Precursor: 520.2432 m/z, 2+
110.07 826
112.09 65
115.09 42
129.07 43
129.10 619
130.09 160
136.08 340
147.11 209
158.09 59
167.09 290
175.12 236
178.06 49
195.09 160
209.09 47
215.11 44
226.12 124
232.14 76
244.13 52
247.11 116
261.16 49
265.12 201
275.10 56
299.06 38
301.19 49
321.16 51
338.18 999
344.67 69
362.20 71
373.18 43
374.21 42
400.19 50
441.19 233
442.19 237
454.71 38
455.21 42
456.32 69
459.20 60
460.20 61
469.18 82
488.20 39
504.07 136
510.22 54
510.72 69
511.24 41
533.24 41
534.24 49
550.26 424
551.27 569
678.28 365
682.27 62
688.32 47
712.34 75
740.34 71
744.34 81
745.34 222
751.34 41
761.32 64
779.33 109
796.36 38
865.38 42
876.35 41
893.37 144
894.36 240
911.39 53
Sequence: GADRYDTNK
Reliability: 99%
Monoisotopic mass: 1038.4730 Da
Mass error: -1.1 ppm
Matched intensity: 28%
Residues the ladder does not order: G1-A2, D3-R4, Y5-D6
Annotation: 147.11 -> y1 | 261.16 -> y2 | 362.20 -> y3 | 129.07 -> b2 | 400.19 -> b4 | 678.28 -> b6 | 779.33 -> b7 | 893.37 -> b8 | 129.10 -> y1-H2O | 130.09 -> y1-NH3 | 244.13 -> y2-NH3 | 460.20 -> y4-NH3 | 761.32 -> b7-H2O | 876.35 -> b8-NH3 | 751.34 -> a7 | 865.38 -> a8 | 511.24 -> parent-H2O^2 | 112.09 -> R-NH3 immonium | 136.08 -> Y immonium

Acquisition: The sample was digested using trypsin. Instrument and fragmentation method: Orbitrap Exploris 480, HCD.